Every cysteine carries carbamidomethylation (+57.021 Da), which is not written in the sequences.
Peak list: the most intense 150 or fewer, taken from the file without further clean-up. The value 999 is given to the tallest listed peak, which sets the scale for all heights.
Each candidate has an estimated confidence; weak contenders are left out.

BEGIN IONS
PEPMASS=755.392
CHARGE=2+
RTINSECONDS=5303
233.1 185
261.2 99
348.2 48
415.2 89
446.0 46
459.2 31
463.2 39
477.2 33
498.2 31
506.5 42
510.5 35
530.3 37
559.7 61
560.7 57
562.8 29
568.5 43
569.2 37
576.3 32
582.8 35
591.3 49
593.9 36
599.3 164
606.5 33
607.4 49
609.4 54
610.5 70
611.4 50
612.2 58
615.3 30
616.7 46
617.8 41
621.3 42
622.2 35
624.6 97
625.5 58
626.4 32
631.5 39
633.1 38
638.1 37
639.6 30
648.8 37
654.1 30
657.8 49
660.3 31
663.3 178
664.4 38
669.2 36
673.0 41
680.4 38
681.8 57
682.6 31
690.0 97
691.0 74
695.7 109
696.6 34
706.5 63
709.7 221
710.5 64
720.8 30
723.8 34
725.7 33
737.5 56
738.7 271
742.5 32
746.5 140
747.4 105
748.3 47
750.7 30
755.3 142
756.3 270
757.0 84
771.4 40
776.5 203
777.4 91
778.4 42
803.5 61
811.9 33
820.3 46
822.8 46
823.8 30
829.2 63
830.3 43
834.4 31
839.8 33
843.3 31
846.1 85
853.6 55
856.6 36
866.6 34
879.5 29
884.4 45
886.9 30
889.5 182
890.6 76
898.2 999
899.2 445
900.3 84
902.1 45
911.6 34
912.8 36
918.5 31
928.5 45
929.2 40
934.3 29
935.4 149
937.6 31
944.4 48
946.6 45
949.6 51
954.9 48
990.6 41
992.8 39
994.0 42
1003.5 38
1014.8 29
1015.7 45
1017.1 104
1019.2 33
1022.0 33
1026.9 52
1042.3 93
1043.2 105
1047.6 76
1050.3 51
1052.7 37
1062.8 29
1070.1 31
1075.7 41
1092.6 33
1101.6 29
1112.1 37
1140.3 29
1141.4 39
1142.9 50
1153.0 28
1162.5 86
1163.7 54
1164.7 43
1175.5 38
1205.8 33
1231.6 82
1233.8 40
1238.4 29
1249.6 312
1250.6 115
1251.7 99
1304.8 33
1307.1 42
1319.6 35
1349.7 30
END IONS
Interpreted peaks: 233.1: a2, 261.2: b2, 348.2: b3, 459.2: y5-H2O, 463.2: b4, 477.2: y5, 576.3: y6, 621.3: b6, 663.3: y7, 664.4: y7 isotope, 746.5: prec-H2O^2+, 776.5: y8, 777.4: y8 isotope, 889.5: y9, 890.6: y9 isotope, 990.6: y10, 1047.6: y11, 1162.5: y12, 1163.7: y12 isotope, 1231.6: y13-H2O, 1249.6: y13, 1250.6: y13 isotope
Top hit: FLSDGTIISVDSAGK (98%)
Formula: C66H108N16O24; Cleavages seen: 9 of 14

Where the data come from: This one is from Homo sapiens. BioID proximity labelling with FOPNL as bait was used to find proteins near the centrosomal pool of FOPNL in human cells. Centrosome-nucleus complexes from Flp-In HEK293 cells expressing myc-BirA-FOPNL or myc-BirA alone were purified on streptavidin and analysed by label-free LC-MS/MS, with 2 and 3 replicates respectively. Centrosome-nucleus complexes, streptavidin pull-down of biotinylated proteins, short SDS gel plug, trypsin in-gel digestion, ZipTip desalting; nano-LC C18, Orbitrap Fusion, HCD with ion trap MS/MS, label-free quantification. Sample details: strain: HEK293 Flp-In T-REx; material: centrosome-nucleus complexes; extract: streptavidin pull-down (BioID). Proteins were digested with trypsin. Measured on Orbitrap Fusion (CID). Fragment m/z values are accurate only to about 0.5.